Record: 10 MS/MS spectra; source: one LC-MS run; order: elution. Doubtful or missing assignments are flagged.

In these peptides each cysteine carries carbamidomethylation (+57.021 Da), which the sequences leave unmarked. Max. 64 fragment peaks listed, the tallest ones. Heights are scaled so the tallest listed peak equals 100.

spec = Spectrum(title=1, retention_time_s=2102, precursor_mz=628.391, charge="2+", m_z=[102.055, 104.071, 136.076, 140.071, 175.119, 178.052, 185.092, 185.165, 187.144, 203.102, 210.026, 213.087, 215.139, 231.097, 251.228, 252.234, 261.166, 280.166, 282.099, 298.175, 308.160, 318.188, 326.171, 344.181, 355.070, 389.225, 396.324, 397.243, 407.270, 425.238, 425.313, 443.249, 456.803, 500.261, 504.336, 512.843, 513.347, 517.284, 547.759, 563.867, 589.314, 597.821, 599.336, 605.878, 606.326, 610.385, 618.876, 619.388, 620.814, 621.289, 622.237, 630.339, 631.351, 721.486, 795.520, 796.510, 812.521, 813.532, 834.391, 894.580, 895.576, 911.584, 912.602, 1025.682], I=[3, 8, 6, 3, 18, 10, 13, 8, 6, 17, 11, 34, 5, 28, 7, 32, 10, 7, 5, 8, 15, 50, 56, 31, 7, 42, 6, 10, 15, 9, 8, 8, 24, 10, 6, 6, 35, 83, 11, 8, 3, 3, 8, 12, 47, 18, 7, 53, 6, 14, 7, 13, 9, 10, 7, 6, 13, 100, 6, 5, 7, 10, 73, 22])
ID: no reliable match

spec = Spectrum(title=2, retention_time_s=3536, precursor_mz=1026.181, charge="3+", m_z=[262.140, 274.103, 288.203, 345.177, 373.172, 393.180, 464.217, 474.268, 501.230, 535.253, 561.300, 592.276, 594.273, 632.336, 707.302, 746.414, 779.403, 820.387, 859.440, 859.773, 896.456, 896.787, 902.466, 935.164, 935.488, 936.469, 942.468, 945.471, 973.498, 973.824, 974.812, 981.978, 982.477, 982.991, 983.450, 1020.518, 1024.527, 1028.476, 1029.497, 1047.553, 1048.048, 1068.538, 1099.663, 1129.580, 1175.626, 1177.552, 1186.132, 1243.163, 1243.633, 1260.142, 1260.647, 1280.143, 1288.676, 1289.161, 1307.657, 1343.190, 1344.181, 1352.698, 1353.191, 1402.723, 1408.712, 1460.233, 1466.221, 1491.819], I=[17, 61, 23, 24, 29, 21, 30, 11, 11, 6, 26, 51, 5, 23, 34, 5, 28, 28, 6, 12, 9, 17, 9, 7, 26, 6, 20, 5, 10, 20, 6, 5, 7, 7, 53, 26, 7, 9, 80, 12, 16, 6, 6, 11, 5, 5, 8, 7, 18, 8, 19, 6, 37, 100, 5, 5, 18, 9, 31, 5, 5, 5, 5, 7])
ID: no confident match

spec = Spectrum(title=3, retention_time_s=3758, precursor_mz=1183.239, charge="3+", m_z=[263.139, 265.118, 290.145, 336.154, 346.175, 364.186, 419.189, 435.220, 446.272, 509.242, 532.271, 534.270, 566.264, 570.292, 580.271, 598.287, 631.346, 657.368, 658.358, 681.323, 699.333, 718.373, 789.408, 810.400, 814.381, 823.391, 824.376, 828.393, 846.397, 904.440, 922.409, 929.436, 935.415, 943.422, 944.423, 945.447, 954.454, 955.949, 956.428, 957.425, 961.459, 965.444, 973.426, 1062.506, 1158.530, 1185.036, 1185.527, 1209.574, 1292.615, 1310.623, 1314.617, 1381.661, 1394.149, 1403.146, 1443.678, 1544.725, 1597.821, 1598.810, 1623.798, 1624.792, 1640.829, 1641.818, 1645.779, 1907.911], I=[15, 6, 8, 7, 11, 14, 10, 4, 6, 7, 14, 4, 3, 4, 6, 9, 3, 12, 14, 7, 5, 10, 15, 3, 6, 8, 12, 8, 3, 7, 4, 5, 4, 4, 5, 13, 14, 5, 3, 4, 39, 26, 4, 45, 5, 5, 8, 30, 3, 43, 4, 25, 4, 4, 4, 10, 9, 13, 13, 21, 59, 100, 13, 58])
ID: no confident match

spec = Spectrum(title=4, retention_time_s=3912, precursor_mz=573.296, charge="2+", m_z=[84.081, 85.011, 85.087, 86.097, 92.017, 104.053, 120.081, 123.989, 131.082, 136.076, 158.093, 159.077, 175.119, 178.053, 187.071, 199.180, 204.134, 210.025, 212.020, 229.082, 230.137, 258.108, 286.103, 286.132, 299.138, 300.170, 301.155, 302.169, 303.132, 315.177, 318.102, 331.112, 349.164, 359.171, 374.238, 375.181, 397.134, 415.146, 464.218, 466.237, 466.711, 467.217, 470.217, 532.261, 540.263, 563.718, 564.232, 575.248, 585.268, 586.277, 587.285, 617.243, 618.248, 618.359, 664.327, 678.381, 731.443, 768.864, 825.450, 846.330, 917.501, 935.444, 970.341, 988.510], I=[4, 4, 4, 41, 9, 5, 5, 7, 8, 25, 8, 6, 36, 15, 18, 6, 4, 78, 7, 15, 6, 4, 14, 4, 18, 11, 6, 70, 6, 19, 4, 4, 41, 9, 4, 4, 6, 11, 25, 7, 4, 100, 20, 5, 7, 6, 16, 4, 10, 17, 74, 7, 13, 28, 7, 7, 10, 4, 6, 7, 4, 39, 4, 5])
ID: not identified

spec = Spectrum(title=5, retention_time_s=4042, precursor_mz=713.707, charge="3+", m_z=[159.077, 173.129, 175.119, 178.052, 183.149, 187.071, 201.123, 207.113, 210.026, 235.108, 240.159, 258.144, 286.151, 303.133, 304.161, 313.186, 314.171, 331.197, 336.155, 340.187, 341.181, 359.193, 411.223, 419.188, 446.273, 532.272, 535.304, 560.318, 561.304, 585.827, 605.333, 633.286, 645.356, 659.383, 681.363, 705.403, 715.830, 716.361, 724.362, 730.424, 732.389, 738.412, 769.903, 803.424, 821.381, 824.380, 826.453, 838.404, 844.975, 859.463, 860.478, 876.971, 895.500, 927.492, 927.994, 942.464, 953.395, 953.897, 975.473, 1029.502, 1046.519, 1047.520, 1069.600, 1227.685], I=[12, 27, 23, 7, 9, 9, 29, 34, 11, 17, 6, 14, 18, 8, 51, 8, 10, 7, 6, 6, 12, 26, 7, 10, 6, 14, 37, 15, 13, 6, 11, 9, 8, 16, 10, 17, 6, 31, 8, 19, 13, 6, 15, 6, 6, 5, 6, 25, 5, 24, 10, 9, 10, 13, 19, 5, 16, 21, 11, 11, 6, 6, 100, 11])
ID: unidentified
A peptide near this m/z would explain some peaks: SLGTPIEAVAQSVR [z=2] - y1+ 175.12, b2+ 201.12, b3+ 258.14, b4+ 359.19, y5+ 560.32, y6+ 659.38, y7+ 730.42, y8+ 859.46, y10+ 1069.60

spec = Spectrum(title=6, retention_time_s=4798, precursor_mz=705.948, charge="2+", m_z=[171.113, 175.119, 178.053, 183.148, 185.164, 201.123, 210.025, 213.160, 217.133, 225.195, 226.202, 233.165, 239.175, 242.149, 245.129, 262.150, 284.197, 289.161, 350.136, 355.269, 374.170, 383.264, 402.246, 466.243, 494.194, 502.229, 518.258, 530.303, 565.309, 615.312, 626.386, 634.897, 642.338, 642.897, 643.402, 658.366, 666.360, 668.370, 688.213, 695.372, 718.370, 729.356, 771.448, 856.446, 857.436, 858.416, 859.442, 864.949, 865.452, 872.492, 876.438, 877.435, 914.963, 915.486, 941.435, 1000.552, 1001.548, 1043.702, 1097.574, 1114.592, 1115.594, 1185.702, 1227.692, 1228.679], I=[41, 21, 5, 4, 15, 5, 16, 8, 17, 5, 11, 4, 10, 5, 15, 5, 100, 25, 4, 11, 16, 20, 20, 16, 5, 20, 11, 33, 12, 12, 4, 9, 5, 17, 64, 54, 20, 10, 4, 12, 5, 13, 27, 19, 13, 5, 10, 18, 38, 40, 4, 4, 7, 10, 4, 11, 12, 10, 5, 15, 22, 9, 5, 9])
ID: none found
A peptide near this m/z would explain some peaks: AVIVPFEQLNQTLQQINR [z=3] - b2+ 171.11, y1+ 175.12, b3+ 284.20, y2+ 289.16, b4+ 383.26, y3+ 402.25, y4+ 530.30, y5+ 658.37, y6+ 771.45, y7+ 872.49, y8+ 1000.55, y9+ 1114.59

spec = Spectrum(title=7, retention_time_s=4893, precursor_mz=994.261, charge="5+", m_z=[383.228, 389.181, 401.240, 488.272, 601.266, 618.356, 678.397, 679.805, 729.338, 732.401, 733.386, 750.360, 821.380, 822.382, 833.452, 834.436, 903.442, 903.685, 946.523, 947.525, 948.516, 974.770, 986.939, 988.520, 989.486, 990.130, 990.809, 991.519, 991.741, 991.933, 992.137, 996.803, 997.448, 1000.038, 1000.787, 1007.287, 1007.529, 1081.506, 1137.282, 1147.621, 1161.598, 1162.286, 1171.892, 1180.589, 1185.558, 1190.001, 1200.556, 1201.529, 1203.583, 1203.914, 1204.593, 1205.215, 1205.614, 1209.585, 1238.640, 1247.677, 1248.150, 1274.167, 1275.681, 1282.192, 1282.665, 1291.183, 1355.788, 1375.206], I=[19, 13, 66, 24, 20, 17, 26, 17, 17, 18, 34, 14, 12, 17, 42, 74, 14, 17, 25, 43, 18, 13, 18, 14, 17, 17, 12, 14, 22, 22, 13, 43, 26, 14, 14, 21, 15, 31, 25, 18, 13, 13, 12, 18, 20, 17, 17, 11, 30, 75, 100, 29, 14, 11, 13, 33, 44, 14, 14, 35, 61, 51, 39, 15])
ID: unassigned

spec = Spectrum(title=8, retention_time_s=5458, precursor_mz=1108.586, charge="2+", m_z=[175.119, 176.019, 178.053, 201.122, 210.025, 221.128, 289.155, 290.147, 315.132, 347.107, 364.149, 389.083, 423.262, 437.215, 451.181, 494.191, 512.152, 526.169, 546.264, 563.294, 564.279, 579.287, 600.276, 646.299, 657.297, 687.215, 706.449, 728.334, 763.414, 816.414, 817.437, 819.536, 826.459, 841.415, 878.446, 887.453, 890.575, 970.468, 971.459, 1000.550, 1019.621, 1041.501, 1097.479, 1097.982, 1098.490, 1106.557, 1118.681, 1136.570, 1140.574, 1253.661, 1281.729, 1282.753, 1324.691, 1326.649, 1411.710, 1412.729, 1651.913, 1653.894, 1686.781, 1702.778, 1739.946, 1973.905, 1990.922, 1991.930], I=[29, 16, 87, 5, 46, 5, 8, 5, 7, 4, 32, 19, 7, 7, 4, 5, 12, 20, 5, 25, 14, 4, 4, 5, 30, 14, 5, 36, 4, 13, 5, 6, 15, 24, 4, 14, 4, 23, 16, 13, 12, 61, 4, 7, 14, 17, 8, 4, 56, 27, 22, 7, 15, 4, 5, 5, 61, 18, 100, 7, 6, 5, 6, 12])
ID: not identified

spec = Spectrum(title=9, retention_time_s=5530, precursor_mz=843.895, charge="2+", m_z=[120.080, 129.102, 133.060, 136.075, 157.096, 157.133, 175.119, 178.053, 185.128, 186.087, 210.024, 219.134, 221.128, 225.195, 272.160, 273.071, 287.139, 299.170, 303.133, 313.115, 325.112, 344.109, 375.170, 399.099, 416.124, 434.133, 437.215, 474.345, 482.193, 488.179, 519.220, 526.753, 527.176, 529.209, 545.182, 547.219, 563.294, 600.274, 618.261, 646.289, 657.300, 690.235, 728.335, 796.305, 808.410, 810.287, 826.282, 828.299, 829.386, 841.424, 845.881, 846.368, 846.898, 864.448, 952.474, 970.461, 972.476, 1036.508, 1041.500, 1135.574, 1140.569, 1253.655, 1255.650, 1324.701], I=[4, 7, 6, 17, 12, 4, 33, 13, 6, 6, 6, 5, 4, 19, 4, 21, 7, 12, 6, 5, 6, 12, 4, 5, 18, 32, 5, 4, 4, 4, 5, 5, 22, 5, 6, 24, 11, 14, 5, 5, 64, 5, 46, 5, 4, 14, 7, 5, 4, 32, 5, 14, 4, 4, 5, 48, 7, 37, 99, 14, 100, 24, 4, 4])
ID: unknown

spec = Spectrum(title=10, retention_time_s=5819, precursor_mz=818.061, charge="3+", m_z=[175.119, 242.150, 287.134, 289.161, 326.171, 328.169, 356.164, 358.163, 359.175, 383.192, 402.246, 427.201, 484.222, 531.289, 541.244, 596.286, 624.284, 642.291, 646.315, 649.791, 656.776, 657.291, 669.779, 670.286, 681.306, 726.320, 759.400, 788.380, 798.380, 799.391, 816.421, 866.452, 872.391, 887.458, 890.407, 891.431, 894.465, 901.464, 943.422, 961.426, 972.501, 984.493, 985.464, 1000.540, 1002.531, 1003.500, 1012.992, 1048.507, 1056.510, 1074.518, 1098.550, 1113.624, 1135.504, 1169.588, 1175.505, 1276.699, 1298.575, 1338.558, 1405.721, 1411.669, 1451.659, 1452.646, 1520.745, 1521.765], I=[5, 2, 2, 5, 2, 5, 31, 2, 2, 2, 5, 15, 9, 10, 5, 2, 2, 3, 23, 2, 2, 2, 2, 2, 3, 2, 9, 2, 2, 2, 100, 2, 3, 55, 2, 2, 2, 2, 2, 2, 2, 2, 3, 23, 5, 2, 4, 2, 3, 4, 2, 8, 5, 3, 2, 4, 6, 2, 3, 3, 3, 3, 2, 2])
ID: none found

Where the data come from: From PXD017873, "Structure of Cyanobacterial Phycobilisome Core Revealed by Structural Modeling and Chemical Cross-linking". Sample species: Synechocystis sp. PCC 6803 substr. GT-S. The study aims to model the structure of the cyanobacterial phycobilisome core and its coupling to the photosystems. Isolated phycobilisome core preparations were cross-linked with an isotope-coded cross-linker, and the cross-links were identified by mass spectrometry. The cross-link restraints were combined with homology modeling. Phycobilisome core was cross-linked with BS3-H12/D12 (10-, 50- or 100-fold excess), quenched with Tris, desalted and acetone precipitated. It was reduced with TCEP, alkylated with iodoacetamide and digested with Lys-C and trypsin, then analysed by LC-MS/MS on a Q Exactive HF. Sample details: treatment: BS3 chemical cross-linking. The proteins had been digested by trypsin. Measured on Q Exactive HF.